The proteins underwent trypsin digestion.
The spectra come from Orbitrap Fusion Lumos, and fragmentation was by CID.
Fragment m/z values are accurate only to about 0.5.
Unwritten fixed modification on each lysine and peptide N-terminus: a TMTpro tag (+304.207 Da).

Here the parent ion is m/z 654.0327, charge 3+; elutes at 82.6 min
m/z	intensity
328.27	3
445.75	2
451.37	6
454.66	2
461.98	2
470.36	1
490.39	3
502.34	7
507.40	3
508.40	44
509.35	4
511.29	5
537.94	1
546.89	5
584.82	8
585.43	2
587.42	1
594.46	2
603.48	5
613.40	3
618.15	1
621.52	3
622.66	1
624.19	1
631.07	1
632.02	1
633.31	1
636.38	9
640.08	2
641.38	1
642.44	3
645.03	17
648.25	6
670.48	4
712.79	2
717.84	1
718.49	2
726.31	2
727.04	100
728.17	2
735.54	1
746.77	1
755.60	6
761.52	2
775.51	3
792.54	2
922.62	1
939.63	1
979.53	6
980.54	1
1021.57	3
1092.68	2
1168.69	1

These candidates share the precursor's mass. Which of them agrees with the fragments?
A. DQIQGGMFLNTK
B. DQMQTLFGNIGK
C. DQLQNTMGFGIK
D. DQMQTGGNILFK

B; DQMQTLFGNIGK.

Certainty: 99%
Peaks accounted for: 451.37 y1, 508.40 y2, 621.52 y3, 792.54 y5, 939.63 y6, 1021.57 b6, 511.29 b6++, 1168.69 b7, 584.82 b7++, 613.40 b8++, 670.48 b9++, 727.04 b10++, 755.60 b11++, 490.39 y2-H2O, 603.48 y3-H2O, 775.51 y5-NH3, 502.34 b6-H2O++, 648.25 precursor-H2O+++, 509.35 y2 isotope, 622.66 y3 isotope